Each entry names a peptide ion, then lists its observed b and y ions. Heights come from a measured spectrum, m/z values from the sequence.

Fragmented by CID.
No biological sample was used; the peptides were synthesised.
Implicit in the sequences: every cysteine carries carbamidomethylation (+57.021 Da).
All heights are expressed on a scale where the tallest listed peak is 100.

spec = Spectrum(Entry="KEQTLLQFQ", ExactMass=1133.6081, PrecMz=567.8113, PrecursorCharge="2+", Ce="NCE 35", msms=[(244.129, 1, "b4^2+"), (258.145, 3, "b2"), (294.145, 66, "y2"), (357.213, 1, "b6^2+"), (386.203, 7, "b3"), (421.243, 3, "b7^2+"), (422.203, 46, "y3"), (487.251, 10, "b4"), (494.777, 10, "b8^2+"), (535.287, 73, "y4"), (600.335, 87, "b5"), (648.372, 10, "y5"), (713.419, 99, "b6"), (749.419, 12, "y6"), (841.478, 100, "b7"), (877.478, 3, "y7"), (988.546, 53, "b8"), (1006.520, 1, "y8")])

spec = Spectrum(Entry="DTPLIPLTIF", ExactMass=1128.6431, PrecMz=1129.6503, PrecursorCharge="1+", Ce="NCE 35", msms=[(314.135, 1, "b3"), (380.218, 1, "y3"), (427.219, 3, "b4"), (493.302, 1, "y4"), (540.303, 11, "b5"), (590.355, 100, "y5"), (637.356, 1, "b6"), (703.439, 7, "y6"), (750.440, 6, "b7"), (816.523, 1, "y7"), (851.487, 24, "b8"), (913.576, 28, "y8"), (964.571, 89, "b9"), (1014.623, 1, "y9")])

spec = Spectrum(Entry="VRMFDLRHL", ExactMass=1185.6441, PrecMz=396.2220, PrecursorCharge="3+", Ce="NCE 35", msms=[(132.102, 3, "y1"), (135.084, 1, "y2^2+"), (194.112, 1, "b3^2+"), (213.135, 1, "y3^2+"), (256.177, 1, "b2"), (267.646, 1, "b4^2+"), (269.677, 100, "y4^2+"), (325.160, 1, "b5^2+"), (327.190, 1, "y5^2+"), (381.702, 1, "b6^2+"), (387.217, 2, "b3"), (425.262, 5, "y3"), (459.753, 2, "b7^2+"), (466.245, 1, "y7^2+"), (528.282, 14, "b8^2+"), (534.286, 1, "b4"), (538.346, 1, "y4"), (544.295, 1, "y8^2+"), (649.313, 38, "b5"), (653.373, 1, "y5"), (762.397, 1, "b6"), (800.441, 1, "y6"), (918.498, 1, "b7")])

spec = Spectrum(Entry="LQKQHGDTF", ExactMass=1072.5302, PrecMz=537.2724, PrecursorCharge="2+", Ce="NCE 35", msms=[(166.086, 6, "y1"), (242.150, 35, "b2"), (267.134, 28, "y2"), (318.185, 2, "b5^2+"), (346.696, 1, "b6^2+"), (370.245, 3, "b3"), (382.161, 2, "y3"), (404.209, 60, "b7^2+"), (416.701, 9, "y7^2+"), (439.182, 3, "y4"), (454.733, 34, "b8^2+"), (480.730, 26, "y8^2+"), (498.303, 18, "b4"), (576.241, 21, "y5"), (635.362, 35, "b5"), (692.384, 8, "b6"), (704.300, 7, "y6"), (807.411, 42, "b7"), (832.395, 100, "y7"), (908.458, 3, "b8"), (960.453, 2, "y8")])

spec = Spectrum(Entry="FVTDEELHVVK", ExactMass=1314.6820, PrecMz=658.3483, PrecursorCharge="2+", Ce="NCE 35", msms=[(246.181, 5, "y2"), (247.144, 12, "b2"), (298.200, 1, "y5^2+"), (345.250, 8, "y3"), (348.192, 5, "b3"), (427.243, 2, "y7^2+"), (463.219, 7, "b4"), (482.309, 21, "y4"), (484.756, 2, "y8^2+"), (486.227, 1, "b8^2+"), (535.280, 93, "y9^2+"), (535.761, 93, "b9^2+"), (584.814, 13, "y10^2+"), (585.295, 13, "b10^2+"), (592.261, 5, "b5"), (595.393, 14, "y5"), (721.304, 5, "b6"), (724.435, 17, "y6"), (834.388, 7, "b7"), (853.478, 25, "y7"), (968.505, 24, "y8"), (971.447, 15, "b8"), (1069.552, 100, "y9"), (1070.515, 56, "b9"), (1168.621, 1, "y10"), (1169.584, 25, "b10")])

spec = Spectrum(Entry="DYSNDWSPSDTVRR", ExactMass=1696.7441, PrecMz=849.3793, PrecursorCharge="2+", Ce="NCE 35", msms=[(279.098, 1, "b2"), (331.220, 1, "y2"), (366.130, 1, "b3"), (415.728, 3, "y7^2+"), (430.288, 1, "y3"), (459.244, 3, "y8^2+"), (480.173, 1, "b4"), (531.336, 18, "y4"), (552.283, 56, "y9^2+"), (595.199, 2, "b5"), (609.797, 1, "y10^2+"), (646.363, 1, "y5"), (666.818, 2, "y11^2+"), (710.334, 4, "y12^2+"), (733.395, 1, "y6"), (762.323, 1, "b13^2+"), (781.279, 3, "b6"), (791.866, 100, "y13^2+"), (830.448, 5, "y7"), (868.311, 3, "b7"), (917.480, 2, "y8"), (965.364, 1, "b8"), (1052.396, 2, "b9"), (1103.559, 2, "y9"), (1167.422, 4, "b10"), (1268.470, 1, "b11"), (1332.629, 1, "y11"), (1367.539, 1, "b12"), (1419.661, 1, "y12"), (1523.640, 3, "b13")])

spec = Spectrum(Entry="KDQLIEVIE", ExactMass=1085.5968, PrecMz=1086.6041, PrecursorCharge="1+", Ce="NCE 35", msms=[(360.213, 1, "y3"), (372.188, 1, "b3"), (485.272, 3, "b4"), (489.255, 1, "y4"), (598.356, 16, "b5"), (602.340, 1, "y5"), (715.424, 1, "y6"), (727.398, 15, "b6"), (826.467, 60, "b7"), (843.482, 2, "y7"), (939.551, 100, "b8"), (958.509, 1, "y8")])

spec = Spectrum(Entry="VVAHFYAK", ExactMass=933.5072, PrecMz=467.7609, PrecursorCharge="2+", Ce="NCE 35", msms=[(147.113, 2, "y1"), (199.144, 21, "b2"), (204.124, 1, "b4^2+"), (218.150, 2, "y2"), (270.181, 4, "b3"), (333.174, 9, "y5^2+"), (359.190, 1, "b6^2+"), (368.692, 67, "y6^2+"), (381.213, 4, "y3"), (407.240, 4, "b4"), (418.227, 31, "y7^2+"), (528.282, 15, "y4"), (554.309, 3, "b5"), (665.341, 20, "y5"), (717.372, 4, "b6"), (736.378, 100, "y6"), (788.409, 12, "b7"), (835.446, 5, "y7")])

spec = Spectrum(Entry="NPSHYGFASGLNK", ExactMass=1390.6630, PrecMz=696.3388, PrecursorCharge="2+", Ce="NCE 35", msms=[(212.103, 5, "b2"), (261.156, 7, "y2"), (295.169, 1, "y6^2+"), (299.135, 2, "b3"), (374.240, 1, "y3"), (397.214, 1, "y8^2+"), (402.177, 2, "b7^2+"), (431.261, 6, "y4"), (436.194, 7, "b4"), (478.745, 2, "y9^2+"), (518.293, 12, "y5"), (547.275, 66, "y10^2+"), (566.265, 2, "b11^2+"), (589.330, 12, "y6"), (590.791, 100, "y11^2+"), (599.257, 24, "b5"), (639.317, 44, "y12^2+"), (656.279, 8, "b6"), (736.399, 7, "y7"), (793.420, 49, "y8"), (803.347, 7, "b7"), (874.384, 10, "b8"), (956.484, 54, "y9"), (961.416, 5, "b9"), (1018.438, 4, "b10"), (1093.542, 36, "y10"), (1131.522, 11, "b11"), (1180.575, 8, "y11"), (1245.565, 9, "b12")])

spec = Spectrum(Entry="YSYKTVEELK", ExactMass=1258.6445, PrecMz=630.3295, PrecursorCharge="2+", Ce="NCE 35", msms=[(251.103, 6, "b2"), (260.197, 36, "y2"), (309.179, 1, "y5^2+"), (322.158, 1, "b5^2+"), (389.239, 13, "y3"), (414.166, 3, "b3"), (423.750, 5, "y7^2+"), (436.213, 1, "b7^2+"), (500.735, 5, "b8^2+"), (505.282, 48, "y8^2+"), (518.282, 12, "y4"), (542.261, 7, "b4"), (548.798, 45, "y9^2+"), (557.277, 1, "b9^2+"), (617.350, 19, "y5"), (643.309, 5, "b5"), (718.398, 100, "y6"), (742.377, 6, "b6"), (846.493, 44, "y7"), (871.420, 21, "b7"), (1000.462, 55, "b8"), (1009.556, 27, "y8"), (1096.589, 9, "y9"), (1113.546, 21, "b9")])